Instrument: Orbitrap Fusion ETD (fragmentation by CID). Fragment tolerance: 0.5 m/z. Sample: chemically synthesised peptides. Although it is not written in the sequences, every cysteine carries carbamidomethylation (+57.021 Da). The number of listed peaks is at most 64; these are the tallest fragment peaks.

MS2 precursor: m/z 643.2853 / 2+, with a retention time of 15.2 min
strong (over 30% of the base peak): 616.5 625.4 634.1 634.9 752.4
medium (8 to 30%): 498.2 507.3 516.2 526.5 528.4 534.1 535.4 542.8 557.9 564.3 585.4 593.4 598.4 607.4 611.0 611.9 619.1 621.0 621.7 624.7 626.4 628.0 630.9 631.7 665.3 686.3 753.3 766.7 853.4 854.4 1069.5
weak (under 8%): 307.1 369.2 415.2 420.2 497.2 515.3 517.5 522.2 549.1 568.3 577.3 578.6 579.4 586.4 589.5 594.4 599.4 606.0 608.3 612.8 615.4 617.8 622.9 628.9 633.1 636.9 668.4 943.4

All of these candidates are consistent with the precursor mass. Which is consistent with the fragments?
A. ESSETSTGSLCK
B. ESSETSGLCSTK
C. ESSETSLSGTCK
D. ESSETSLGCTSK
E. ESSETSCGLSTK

Option: A; peptide: ESSETSTGSLCK. Matched b and y ions: 12 for A, 9 for B, 9 for C, 8 for D and 8 for E.

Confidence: 0.99
Assignments: y_2+ 307.1 | y_3+ 420.2 | y_4+ 507.3 | y_5+ 564.3 | y_6+ 665.3 | y_7+ 752.4 | y_8+ 853.4 | y_10+ 1069.5 | y_10++ 535.4 | b_5+ 534.1 | b_4-H2O+ 415.2 | b_5-H2O+ 516.2 | parent-H2O++ 634.1 | y_7+ isotope 753.3 | y_8+ isotope 854.4